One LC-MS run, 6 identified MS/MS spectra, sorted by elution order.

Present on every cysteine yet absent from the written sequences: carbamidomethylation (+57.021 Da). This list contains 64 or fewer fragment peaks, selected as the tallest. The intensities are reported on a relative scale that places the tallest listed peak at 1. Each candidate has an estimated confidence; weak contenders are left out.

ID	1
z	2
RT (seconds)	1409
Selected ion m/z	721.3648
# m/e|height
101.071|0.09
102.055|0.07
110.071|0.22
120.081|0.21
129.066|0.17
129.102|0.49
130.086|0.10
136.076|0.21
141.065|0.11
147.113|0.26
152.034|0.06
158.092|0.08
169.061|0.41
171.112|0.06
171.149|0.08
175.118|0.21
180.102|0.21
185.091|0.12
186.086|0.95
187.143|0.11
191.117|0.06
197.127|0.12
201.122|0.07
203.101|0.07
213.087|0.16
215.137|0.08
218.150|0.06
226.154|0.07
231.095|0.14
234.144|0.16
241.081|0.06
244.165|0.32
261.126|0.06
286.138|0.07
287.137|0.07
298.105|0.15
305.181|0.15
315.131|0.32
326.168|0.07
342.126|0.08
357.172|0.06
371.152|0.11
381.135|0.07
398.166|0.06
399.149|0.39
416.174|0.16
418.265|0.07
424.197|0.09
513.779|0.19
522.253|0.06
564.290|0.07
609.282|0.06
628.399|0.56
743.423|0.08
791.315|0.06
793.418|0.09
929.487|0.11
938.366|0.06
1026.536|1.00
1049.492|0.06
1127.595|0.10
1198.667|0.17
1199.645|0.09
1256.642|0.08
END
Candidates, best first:
1. GQETPGEDPLLASK | 0.99
Share of listed intensity explained: 66%
Neutral mass: 1440.715 Da
Assignments: {"y10": 1026.536, "b2": 186.086, "y6": 628.399, "y1-H2O": 129.102, "b2-NH3": 169.061, "b4-NH3": 399.149, "b3": 315.131, "y1": 147.113, "y10 2+": 513.779, "y2": 234.144, "b4": 416.174, "int(DP)": 213.087, "y3": 305.181, "b3-NH3": 298.105, "int(ET)": 231.095, "int(DP-CO)": 185.091, "y9": 929.487, "y1-NH3": 130.086, "y11": 1127.595, "imm(Q)": 101.071, "y7": 743.423, "a2": 158.092, "int(EDP)": 342.126, "y12": 1256.642, "y4": 418.265, "imm(E)": 102.055, "int(ET-CO)": 203.101, "a3": 287.137, "y11 2+": 564.290, "int(DPL)": 326.168, "int(PGEDPL)": 609.282, "b4-H2O": 398.166}

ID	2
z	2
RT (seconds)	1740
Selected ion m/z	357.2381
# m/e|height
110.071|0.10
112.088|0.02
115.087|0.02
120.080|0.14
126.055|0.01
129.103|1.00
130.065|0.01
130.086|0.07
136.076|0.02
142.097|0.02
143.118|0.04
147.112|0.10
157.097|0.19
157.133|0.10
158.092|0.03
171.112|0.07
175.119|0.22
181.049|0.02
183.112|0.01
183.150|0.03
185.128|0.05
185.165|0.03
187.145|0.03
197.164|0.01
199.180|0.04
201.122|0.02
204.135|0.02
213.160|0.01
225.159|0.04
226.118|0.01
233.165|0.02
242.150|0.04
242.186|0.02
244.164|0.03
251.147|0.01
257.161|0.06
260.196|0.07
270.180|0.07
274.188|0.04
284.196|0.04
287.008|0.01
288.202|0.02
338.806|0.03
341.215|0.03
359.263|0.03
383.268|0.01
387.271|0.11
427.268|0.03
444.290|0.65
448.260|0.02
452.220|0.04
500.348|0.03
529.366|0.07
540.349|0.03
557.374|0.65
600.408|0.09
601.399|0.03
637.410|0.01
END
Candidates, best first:
1. GVLGLVR | 0.98
Share of listed intensity explained: 69%
Neutral mass: 712.462 Da
Assignments: {"a2": 129.103, "y5": 557.374, "y4": 444.290, "y1": 175.119, "b2": 157.097, "y3": 387.271, "b3": 270.180, "int(LG)": 171.112, "y2-NH3": 257.161, "y2": 274.188, "int(LGL)": 284.196, "int(LG-CO)": 143.118, "int(VL-CO)": 185.165, "y1-NH3": 158.092, "y5-NH3": 540.349, "y4-NH3": 427.268, "a3": 242.186, "imm(R-NH3)": 112.088, "int(VL)": 213.160}

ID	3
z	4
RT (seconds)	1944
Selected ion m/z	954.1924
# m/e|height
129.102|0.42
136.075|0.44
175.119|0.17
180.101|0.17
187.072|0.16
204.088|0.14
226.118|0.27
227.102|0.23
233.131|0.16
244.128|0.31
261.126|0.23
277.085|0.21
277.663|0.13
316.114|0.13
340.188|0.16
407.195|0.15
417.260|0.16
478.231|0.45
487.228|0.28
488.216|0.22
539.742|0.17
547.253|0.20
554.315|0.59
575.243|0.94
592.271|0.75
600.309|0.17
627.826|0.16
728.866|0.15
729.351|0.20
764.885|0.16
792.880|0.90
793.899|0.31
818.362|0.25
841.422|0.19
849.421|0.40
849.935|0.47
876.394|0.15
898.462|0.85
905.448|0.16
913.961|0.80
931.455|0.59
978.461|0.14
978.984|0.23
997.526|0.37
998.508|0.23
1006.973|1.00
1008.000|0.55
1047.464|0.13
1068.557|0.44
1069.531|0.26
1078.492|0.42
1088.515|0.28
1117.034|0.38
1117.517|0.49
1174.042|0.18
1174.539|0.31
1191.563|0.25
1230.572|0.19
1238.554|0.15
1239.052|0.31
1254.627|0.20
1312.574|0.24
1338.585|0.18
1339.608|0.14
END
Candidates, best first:
1. DKYANPEIM(+15.99)IM(+15.99)ENGYGEELGASDSVAVGTADHNRK | 0.99
Share of listed intensity explained: 75%
Neutral mass: 3812.740 Da
Assignments: {"y20 2+": 1006.973, "b5-NH3": 575.243, "y16 2+": 792.880, "y8": 898.462, "y18 2+": 913.961, "b5": 592.271, "b8": 931.455, "y4": 554.315, "b4": 478.231, "y10": 1068.557, "imm(Y)": 136.075, "b9": 1078.492, "y1-H2O": 129.102, "y17 2+": 849.421, "y22 2+": 1117.034, "y9": 997.526, "b10-NH3": 1174.539, "y24 2+ 13C": 1239.052, "b2": 244.128, "y21 2+": 1088.515, "b2-H2O": 226.118, "b7": 818.362, "b10": 1191.563, "b2-NH3": 227.102, "int(IM(+15.99))": 261.126, "int(M(+15.99)E)": 277.085, "y7": 841.422, "b11": 1338.585, "y23 2+": 1174.042, "int(PEIM(+15.99)I)": 600.309, "b9 2+": 539.742, "int(IM(+15.99)-CO)": 233.131, "int(PEI)": 340.188, "int(GE)": 187.072, "y18-NH3 2+": 905.448, "y12 2+": 627.826, "y3": 417.260, "y14 2+": 728.866, "y24 2+": 1238.554, "b3": 407.195, "y19 2+": 978.461, "int(GEE)": 316.114, "y4 2+": 277.663}

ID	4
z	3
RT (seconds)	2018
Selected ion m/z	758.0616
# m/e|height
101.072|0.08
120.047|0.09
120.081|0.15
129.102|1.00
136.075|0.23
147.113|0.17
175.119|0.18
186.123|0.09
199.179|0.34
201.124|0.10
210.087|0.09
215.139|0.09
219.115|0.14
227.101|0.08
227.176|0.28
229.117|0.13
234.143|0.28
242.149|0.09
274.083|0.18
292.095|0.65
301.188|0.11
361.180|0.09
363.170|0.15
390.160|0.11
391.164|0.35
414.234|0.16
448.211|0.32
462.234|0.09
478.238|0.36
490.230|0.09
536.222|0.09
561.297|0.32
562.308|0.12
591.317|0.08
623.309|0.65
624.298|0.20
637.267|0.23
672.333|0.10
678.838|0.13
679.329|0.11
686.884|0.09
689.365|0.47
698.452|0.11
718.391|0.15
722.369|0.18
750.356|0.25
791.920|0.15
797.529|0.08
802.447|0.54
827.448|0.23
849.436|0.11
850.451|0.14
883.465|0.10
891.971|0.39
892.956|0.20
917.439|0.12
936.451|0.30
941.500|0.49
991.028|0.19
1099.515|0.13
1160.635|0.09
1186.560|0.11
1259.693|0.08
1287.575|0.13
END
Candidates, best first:
1. GSM(+15.99)VVEAFAGKDTLKVPYESK | 0.99
Share of listed intensity explained: 46%
Neutral mass: 2271.163 Da
Assignments: {"y1-H2O": 129.102, "b3": 292.095, "y5": 623.309, "y17 2+": 941.500, "y16 2+": 891.971, "b4": 391.164, "y2": 234.143, "imm(Y)": 136.075, "y15 2+": 827.448, "y18 2+": 991.028, "b3-H2O": 274.083, "y6": 722.369, "y1": 147.113, "imm(F)": 120.081, "a4": 363.170, "y14 2+": 791.920, "y13 2+": 718.391, "y7": 850.451, "y16-NH3 2+": 883.465, "b5": 490.230, "a5": 462.234}

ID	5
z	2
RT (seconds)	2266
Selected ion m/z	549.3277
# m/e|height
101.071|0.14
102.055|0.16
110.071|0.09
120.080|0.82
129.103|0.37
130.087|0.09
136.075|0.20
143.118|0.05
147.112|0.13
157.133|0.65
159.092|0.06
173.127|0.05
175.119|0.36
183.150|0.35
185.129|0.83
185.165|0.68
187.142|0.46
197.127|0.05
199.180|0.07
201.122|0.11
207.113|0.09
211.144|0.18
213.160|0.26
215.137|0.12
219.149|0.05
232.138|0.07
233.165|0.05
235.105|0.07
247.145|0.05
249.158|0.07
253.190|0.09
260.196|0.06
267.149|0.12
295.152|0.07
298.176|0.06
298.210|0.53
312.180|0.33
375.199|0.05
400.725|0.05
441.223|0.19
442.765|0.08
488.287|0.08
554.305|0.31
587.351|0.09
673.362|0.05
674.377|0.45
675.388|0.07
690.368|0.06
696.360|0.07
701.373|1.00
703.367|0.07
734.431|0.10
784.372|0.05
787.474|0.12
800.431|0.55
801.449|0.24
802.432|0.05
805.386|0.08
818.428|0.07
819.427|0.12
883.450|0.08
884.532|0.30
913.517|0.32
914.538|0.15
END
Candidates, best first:
1. ALLVFIEHR | 0.99
Share of listed intensity explained: 57%
Neutral mass: 1096.641 Da
Assignments: {"y5": 701.373, "b2": 185.129, "imm(F)": 120.080, "int(LV-CO)": 185.165, "a2": 157.133, "y6": 800.431, "b3": 298.210, "y1": 175.119, "y2": 312.180, "y7": 913.517, "y4": 554.305, "int(LV)": 213.160, "y3": 441.223, "imm(E)": 102.055, "imm(H)": 110.071, "y2-NH3": 295.152, "int(VF)": 247.145, "int(VF-CO)": 219.149, "y6 2+": 400.725}

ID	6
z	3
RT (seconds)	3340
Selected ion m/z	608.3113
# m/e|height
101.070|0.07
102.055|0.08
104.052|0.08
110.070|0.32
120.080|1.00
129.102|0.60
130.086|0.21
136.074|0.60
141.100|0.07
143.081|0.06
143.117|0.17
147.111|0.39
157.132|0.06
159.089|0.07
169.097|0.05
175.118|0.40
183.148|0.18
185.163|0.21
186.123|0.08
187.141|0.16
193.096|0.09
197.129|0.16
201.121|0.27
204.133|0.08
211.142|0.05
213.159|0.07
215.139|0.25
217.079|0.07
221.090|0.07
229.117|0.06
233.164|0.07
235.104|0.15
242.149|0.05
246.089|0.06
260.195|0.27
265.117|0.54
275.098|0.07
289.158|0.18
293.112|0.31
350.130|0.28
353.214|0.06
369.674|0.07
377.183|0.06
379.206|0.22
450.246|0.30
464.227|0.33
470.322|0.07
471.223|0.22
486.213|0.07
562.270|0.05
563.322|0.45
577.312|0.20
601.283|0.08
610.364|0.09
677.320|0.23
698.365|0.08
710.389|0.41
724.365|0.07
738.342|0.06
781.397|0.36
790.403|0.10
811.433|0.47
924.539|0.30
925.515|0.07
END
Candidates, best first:
1. LVDEQIMNVGFISMAR | 0.90
Share of listed intensity explained: 25%
Neutral mass: 1821.912 Da
Assignments: {"imm(F)": 120.080, "y1": 175.118, "y7": 781.397, "y4": 464.227, "a2": 185.163, "y5": 577.312, "y5 2+": 289.158, "b6": 698.365, "imm(E)": 102.055, "imm(M)": 104.052, "imm(Q)": 101.070, "b2": 213.159, "int(DEQI)": 486.213}

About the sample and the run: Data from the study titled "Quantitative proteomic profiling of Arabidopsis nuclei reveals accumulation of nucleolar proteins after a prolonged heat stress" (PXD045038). The sample analysed here came from Arabidopsis thaliana. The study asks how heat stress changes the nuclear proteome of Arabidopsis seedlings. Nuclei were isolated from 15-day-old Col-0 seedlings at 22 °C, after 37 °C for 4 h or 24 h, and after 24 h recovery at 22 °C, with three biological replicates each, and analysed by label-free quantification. Cleaved with trypsin. MS instrument: Q Exactive Plus.